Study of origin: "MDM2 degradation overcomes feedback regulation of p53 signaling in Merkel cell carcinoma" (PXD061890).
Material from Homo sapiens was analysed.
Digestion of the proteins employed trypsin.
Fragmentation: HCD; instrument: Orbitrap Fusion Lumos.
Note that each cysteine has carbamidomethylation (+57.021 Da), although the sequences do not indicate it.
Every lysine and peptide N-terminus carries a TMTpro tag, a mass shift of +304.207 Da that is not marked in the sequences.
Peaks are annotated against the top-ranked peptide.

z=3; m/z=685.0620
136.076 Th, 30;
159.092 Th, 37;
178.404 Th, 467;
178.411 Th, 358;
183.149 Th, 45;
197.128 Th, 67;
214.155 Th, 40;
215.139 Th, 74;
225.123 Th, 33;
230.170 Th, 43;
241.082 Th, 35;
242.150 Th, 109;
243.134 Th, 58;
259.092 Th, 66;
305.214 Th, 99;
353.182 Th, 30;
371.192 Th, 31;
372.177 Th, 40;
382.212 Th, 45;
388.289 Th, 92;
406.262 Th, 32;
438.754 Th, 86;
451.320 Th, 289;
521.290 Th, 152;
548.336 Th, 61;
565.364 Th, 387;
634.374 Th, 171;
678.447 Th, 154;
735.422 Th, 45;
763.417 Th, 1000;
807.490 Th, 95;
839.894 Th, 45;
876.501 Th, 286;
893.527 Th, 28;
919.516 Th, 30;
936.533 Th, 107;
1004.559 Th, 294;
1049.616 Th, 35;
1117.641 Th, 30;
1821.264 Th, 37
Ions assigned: 214.155 -> internal IQ-CO, 215.139 -> internal LE-CO, 225.123 -> internal LE-H2O, 241.082 -> internal EE-H2O, 242.150 -> internal IQ, 243.134 -> internal LE, 259.092 -> internal EE, 305.214 -> tag ion, 353.182 -> internal EIQ-H2O, 371.192 -> internal EIQ, 372.177 -> internal IEE, 406.262 -> b1, 451.320 -> y1, 521.290 -> b2, 548.336 -> y2-NH3, 565.364 -> y2, 634.374 -> b3, 678.447 -> y3, 735.422 -> a4, 763.417 -> b4, 807.490 -> y4, 876.501 -> b5, 936.533 -> y5, 1004.559 -> b6, 1049.616 -> y6, 1117.641 -> b7
First choice: TDLEIQIEELNK - 99%
Precursor error: +2.0 ppm; Intensity explained: 73%; Backbone bonds with an ion: 11 of 11; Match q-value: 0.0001; From protein: Keratin, type I cytoskeletal 20 (KRT20, P35900); Protein positions: 188-199; Order taken from the database: none